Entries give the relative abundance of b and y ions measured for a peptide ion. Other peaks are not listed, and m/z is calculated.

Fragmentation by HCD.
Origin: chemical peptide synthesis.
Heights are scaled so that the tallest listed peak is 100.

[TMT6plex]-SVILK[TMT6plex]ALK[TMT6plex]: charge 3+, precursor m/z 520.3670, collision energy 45
317.202:68 (b1)
376.276:100 (y1)
416.271:65 (b2)
489.360:39 (y2)
500.352:25 (b5^2+)
515.873:18 (y5^2+)
529.355:68 (b3)
535.871:13 (b6^2+)
560.397:52 (y3)
572.415:17 (y6^2+)
642.439:29 (b4)

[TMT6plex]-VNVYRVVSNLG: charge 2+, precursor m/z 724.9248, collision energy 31
189.123:13 (y2)
329.239:50 (b1)
390.198:3 (y4)
431.261:21 (b5^2+)
443.282:16 (b2)
480.795:11 (b6^2+)
530.329:26 (b7^2+)
542.350:21 (b3)
573.845:13 (b8^2+)
630.867:96 (b9^2+)
687.409:100 (b10^2+)
705.413:10 (b4)
744.436:7 (y7)
861.514:3 (b5)
907.500:13 (y8)
1006.568:9 (y9)
1059.651:5 (b7)
1120.611:41 (y10)
1146.683:3 (b8)
1260.726:5 (b9)

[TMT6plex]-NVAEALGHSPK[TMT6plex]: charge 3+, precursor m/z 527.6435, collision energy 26
280.684:1 (y3^2+)
349.213:24 (y4^2+)
376.276:8 (y1)
377.724:14 (y5^2+)
434.266:4 (y6^2+)
443.282:2 (b2)
469.785:9 (y7^2+)
473.328:98 (y2)
511.285:59 (b8^2+)
514.319:2 (b3)
554.801:100 (b9^2+)
560.361:51 (y3)
603.327:1 (b10^2+)
643.361:12 (b4)
697.419:4 (y4)
714.398:17 (b5)
754.441:7 (y5)
827.482:12 (b6)
884.504:30 (b7)

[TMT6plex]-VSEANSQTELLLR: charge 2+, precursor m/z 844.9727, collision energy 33
175.119:80 (y1)
288.203:10 (y2)
329.239:100 (b1)
401.287:10 (y3)
416.271:27 (b2)
514.371:53 (y4)
545.313:53 (b3)
616.350:57 (b4)
643.414:10 (y5)
730.393:23 (b5)
744.461:23 (y6)
872.520:3 (y7)
945.484:27 (b7)
959.552:17 (y8)
1046.532:10 (b8)
1073.595:17 (y9)
1144.632:33 (y10)
1175.574:33 (b9)
1273.675:13 (y11)
1288.658:17 (b10)
1360.707:70 (y12)
1401.742:13 (b11)
1514.826:10 (b12)

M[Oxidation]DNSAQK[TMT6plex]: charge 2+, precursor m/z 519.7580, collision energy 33
263.070:31 (b2)
376.276:75 (y1)
377.113:28 (b3)
464.145:12 (b4)
504.334:100 (y2)
575.371:46 (y3)
662.403:43 (y4)
776.446:28 (y5)
891.473:11 (y6)

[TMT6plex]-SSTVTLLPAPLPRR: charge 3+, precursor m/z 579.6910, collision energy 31
175.119:15 (y1)
319.708:26 (y5^2+)
403.753:100 (y7^2+)
428.273:7 (y3)
460.295:15 (y8^2+)
505.282:7 (b3)
604.350:19 (b4)
638.410:37 (y5)
705.398:56 (b5)
709.447:11 (y6)
781.977:15 (b13^2+)
806.500:100 (y7)
818.482:81 (b6)
919.584:4 (y8)
931.566:52 (b7)
1099.656:4 (b9)

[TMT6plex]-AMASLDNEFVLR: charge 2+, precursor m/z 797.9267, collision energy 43
175.119:100 (y1)
288.203:17 (y2)
301.207:84 (b1)
387.271:10 (y3)
432.248:49 (b2)
503.285:39 (b3)
534.340:39 (y4)
590.317:52 (b4)
663.382:5 (y5)
703.401:21 (b5)
777.425:68 (y6)
818.428:60 (b6)
892.452:8 (y7)
932.471:25 (b7)
1005.536:4 (y8)
1061.513:26 (b8)
1092.568:6 (y9)
1163.605:13 (y10)
1208.582:6 (b9)
1294.646:8 (y11)
1307.650:2 (b10)
1420.734:4 (b11)